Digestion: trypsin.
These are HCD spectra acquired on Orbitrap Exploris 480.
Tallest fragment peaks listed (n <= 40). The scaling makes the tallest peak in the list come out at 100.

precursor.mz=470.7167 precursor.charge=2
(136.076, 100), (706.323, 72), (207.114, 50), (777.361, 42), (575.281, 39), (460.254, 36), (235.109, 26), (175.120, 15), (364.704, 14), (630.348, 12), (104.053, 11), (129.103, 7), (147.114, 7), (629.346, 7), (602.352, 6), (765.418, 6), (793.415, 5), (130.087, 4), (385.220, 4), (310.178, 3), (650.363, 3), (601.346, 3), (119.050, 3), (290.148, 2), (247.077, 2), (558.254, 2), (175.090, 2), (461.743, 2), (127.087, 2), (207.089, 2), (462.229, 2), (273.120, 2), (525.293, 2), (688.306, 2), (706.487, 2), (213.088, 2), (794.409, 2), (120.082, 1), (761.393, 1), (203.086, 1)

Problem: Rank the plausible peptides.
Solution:
#1 YAMDGLDR, probability 99%

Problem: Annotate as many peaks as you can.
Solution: {"104.05": "Imm-M", "136.08": "Imm-Y", "175.09": "int AM-CO", "175.12": "y1", "203.09": "int AM", "207.11": "a2", "235.11": "b2", "247.08": "int MD", "273.12": "y2-NH3", "290.15": "y2", "385.22": "y3-H2O", "460.25": "y4", "558.25": "y5-NH3", "575.28": "y5", "688.31": "y6-H2O", "706.32": "y6", "777.36": "y7"}